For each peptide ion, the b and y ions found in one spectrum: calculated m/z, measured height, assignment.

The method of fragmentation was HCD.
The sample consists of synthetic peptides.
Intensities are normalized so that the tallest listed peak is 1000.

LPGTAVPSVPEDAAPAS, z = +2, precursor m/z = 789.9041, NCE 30
106.050, 7 "y1"
177.087, 30 "y2"
211.144, 5 "b2"
274.140, 1000 "y3"
345.177, 65 "y4"
369.213, 10 "b4"
440.250, 33 "b5"
539.319, 202 "b6"
636.372, 10 "b7"
660.284, 6 "y7"
723.404, 33 "b8"
757.336, 58 "y8"
822.472, 308 "b9"
1040.490, 22 "y11"
1048.567, 9 "b11"
1163.594, 25 "b12"
1234.631, 23 "b13"
1305.668, 116 "b14"

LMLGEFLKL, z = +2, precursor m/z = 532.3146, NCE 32
132.102, 110 "y1"
245.132, 632 "b2"
260.197, 408 "y2"
373.281, 138 "y3"
520.349, 183 "y4"
706.413, 579 "y6"
819.497, 1000 "y7"
950.538, 258 "y8"

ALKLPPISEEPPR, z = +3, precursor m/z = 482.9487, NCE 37
175.119, 304 "y1"
185.116, 54 "y3++"
185.128, 55 "b2"
213.657, 6 "b4++"
262.184, 138 "b5++"
272.172, 125 "y2"
310.710, 151 "b6++"
313.223, 54 "b3"
369.224, 1000 "y3"
426.307, 423 "b4"
462.743, 21 "y8++"
475.289, 6 "b9++"
498.267, 254 "y4"
511.269, 85 "y9++"
523.360, 541 "b5"
620.413, 46 "b6"
627.310, 172 "y5"
714.342, 738 "y6"
733.497, 24 "b7"
820.529, 9 "b8"
827.426, 66 "y7"
924.479, 46 "y8"
1021.531, 25 "y9"

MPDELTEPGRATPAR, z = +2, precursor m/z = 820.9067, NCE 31
175.119, 260 "y1"
343.209, 72 "y3"
344.127, 34 "b3"
413.238, 313 "y8++"
444.257, 44 "y4"
473.170, 78 "b4"
477.759, 29 "y9++"
515.294, 47 "y5"
528.283, 38 "y10++"
584.825, 276 "y11++"
586.254, 76 "b5"
649.347, 1000 "y12++"
687.302, 26 "b6"
706.860, 418 "y13++"
733.851, 27 "b14++"
755.386, 175 "y14++"
816.344, 120 "b7"
825.469, 271 "y8"
1298.604, 44 "b12"
1395.657, 45 "b13"
1466.694, 90 "b14"

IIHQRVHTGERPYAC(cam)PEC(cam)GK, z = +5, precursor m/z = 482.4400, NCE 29
147.113, 146 "y1"
204.134, 142 "y2"
227.175, 100 "b2"
295.634, 314 "y5++"
364.165, 432 "y3"
442.764, 89 "b7++"
493.208, 181 "y4"
529.955, 201 "b13+++"
553.634, 1000 "b14+++"
590.260, 605 "y5"
606.978, 581 "b15+++"
639.328, 132 "b16+++"
682.320, 161 "y17+++"